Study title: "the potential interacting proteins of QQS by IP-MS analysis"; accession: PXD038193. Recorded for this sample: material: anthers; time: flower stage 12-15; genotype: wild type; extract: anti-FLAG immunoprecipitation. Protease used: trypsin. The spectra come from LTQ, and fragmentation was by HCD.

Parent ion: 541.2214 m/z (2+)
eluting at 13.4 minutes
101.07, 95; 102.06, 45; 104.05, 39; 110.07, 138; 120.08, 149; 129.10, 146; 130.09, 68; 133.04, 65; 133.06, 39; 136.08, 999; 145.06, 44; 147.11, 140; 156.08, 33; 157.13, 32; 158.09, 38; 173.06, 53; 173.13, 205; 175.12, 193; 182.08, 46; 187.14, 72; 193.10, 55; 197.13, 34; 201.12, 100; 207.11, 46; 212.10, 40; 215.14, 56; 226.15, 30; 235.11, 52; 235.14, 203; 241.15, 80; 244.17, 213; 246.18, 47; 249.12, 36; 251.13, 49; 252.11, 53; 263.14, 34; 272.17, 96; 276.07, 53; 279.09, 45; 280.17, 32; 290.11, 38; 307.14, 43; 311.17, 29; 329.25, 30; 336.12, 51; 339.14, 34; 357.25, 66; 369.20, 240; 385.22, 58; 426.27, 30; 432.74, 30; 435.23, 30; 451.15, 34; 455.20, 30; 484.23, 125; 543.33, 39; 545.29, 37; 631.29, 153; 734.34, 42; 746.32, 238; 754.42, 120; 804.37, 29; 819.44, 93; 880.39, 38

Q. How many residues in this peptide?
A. Residues: 9.

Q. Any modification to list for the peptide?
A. The answer is no.

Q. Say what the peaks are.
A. {"y1": 175.12, "y3": 369.20, "y4": 484.23, "y5": 631.29, "y6": 746.32, "y7++": 455.20, "b2": 173.06, "b3": 336.12, "b4": 451.15, "y1-NH3": 158.09, "y5-H2O++": 307.14, "a2": 145.06, "H immonium": 110.07, "F immonium": 120.08, "Y immonium": 136.08}

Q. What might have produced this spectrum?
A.
#1 DGYDFDGHR, probability 0.99